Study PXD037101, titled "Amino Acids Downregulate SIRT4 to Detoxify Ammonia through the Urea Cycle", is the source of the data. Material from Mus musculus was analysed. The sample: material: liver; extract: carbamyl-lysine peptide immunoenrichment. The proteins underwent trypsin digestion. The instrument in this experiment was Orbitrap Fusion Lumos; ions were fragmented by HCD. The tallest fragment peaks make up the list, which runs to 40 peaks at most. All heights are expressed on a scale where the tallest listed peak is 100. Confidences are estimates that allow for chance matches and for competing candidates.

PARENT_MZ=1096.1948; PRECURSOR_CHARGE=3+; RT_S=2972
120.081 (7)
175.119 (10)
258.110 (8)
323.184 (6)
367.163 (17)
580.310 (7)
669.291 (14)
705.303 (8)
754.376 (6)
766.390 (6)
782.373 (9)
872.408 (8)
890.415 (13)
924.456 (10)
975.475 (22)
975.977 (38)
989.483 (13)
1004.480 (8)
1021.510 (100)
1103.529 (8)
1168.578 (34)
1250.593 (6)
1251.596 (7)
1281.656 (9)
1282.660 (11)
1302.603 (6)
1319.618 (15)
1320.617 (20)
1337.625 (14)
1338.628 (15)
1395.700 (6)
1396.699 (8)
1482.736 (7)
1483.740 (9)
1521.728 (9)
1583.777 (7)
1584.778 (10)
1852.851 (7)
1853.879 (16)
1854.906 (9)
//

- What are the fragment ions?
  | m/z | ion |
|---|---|
| 120.081 | immonium F |
| 175.119 | y1 |
| 258.110 | b2 |
| 323.184 | internal HK[Carbamidomethyl] |
| 367.163 | internal PPGD |
| 580.310 | y4 |
| 705.303 | b5 |
| 766.390 | y5 |
| 872.408 | b6-H2O |
| 890.415 | b6 |
| 924.456 | y7 |
| 975.475 | y17++ |
| 975.977 | y17++ 13C |
| 989.483 | b7 |
| 1004.480 | y8-NH3 |
| 1021.510 | y8 |
| 1103.529 | b8 |
| 1168.578 | y9 |
| 1250.593 | b9 |
| 1251.596 | b9 13C |
| 1281.656 | y10 |
| 1282.660 | y10 13C |
| 1319.618 | b10-H2O |
| 1320.617 | b10-H2O 13C |
| 1337.625 | b10 |
| 1338.628 | b10 13C |
| 1395.700 | y11 |
| 1396.699 | y11 13C |
| 1482.736 | y12 |
| 1483.740 | y12 13C |
| 1583.777 | y13 |
| 1584.778 | y13 13C |

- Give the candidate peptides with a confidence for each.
  EQFYHK[Carbamidomethyl]VNFSPPGDTSNLFPGTWYLER
Assignment confidence: strong, 85%

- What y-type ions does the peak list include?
  y1, y4, y5, y7, y8, y9, y10, y11, y12, y13 and y17.

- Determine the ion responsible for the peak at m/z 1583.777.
  The m/z 1583.777 peak is y13, meaning the last 13 residues (TSNLFPGTWYLER), charge 1+.

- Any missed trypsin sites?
  Missed cleavages: none.